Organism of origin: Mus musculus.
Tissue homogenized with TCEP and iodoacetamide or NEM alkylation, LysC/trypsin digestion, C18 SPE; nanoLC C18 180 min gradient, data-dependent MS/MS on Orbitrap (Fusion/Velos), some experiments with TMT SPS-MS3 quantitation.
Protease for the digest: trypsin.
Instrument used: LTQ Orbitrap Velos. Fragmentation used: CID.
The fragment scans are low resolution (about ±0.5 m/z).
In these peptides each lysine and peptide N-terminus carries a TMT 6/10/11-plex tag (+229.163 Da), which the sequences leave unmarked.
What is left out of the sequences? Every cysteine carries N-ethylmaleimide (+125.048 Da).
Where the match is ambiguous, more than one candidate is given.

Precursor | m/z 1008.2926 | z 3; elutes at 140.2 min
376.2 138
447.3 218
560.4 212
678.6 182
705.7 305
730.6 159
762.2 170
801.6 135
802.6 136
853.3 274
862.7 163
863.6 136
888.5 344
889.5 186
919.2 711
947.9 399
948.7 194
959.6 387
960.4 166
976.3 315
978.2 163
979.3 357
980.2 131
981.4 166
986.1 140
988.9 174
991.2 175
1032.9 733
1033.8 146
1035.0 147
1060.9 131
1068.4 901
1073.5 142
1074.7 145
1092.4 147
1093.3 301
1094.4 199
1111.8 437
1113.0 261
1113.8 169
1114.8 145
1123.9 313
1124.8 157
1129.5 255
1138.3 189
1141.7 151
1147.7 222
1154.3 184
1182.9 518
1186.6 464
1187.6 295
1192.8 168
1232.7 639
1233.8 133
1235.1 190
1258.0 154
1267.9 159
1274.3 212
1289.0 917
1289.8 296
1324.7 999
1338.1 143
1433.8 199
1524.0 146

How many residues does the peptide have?
25 residues in total.

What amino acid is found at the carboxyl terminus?
K (lysine).

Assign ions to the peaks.
y1 +K = 376.2 | y2 +A = 447.3 | y3 +L = 560.4 | y5 +AV = 730.6 | y6 +A = 801.6 | y7 +S = 888.5 | y8 +A = 959.6 | y11 +GGL = 1186.6 | y22++ = 1235.1 | b9++ = 705.7 | b10++ +I = 762.2 | b13++ +GSG = 862.7 | b14++ +I = 919.2 | b15++ +G = 947.9 | b16++ +G = 976.3 | b17++ +L = 1032.9 | b18++ +A = 1068.4 | b19++ +S = 1111.8 | b21++ +AA = 1182.9 | b22++ +V = 1232.7 | b23++ +L = 1289.0 | b24++ +A = 1324.7 | b20-H2O++ = 1138.3 | y7 iso1 = 889.5 | y11 iso1 = 1187.6

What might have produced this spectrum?
VPEKLDAVVIGSGIGGLASAAVLAK
Probability correct: 99%
Competing matches: -